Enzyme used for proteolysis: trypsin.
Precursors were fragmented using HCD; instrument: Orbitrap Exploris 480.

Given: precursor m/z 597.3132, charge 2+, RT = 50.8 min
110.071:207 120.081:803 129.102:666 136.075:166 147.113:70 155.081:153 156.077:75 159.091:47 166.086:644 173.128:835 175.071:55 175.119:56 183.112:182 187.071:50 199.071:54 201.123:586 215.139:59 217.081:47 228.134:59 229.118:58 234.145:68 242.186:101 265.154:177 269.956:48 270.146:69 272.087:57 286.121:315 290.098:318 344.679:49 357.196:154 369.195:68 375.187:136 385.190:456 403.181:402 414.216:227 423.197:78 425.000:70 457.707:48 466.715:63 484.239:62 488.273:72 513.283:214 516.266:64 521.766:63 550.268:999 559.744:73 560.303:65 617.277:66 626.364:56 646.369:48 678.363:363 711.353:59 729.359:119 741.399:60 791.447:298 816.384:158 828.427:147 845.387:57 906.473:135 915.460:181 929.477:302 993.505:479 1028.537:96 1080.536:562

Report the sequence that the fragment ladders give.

The precursor's neutral mass is 1192.612 Da, given m/z 597.3132 and charge 2+.

y ladder (C-terminus first), start = water + proton (19.018):
y1 166.086: +147.068 = F
y2 265.154: +99.068 = V
y? 550.268: +285.114 = a gap (residues unknown)
y? 678.363: +128.095 = K
y? 791.447: +113.084 = L/I
y? 906.473: +115.026 = D
y? 993.505: +87.032 = S
y? 1080.536: +87.031 = S
The whole peptide (MH+) lies 113.08 above the last y ion, matching L/I

b series, read from the N-terminus, starting from a proton (1.007):
b2 201.123: +200.116 = a gap consistent with L/I + S, or T + V
b4 403.181: +202.058 = a gap consistent with A + M, or D + S
b5 516.266: +113.085 = L/I
b? 929.477: +413.211 = a gap (residues unknown)
b? 1028.537: +99.060 = V
Spacing between the final b ion and MH+ minus water: 147.07 = F

These steps get as far as LSSDLK<285.114>VF, leaving the gaps open. L = Leu or Ile.

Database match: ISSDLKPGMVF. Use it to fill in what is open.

285.114 Da is PGM, whose residues add up to 285.115.
Whole peptide: calculated 1192.616 Da, measured 1192.612.

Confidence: near certain, 99%
Ion assignments: 166.086 y_1+ | 265.154 y_2+ | 550.268 y_5+ | 678.363 y_6+ | 791.447 y_7+ | 906.473 y_8+ | 993.505 y_9+ | 1080.536 y_10+ | 201.123 b_2+ | 403.181 b_4+ | 516.266 b_5+ | 929.477 b_9+ | 1028.537 b_10+ | 183.112 b_2-H2O+ | 270.146 b_3-H2O+ | 173.128 a_2+ | 375.187 a_4+ | 488.273 a_5+ | 155.081 int(PG) | 175.071 int(SS) | 229.118 int(DL) | 242.186 int(LK) | 272.087 int(SSD-H2O) | 286.121 int(PGM) | 290.098 int(SSD) | 385.190 int(PGMV) | 414.216 int(KPGM) | 120.081 Imm-F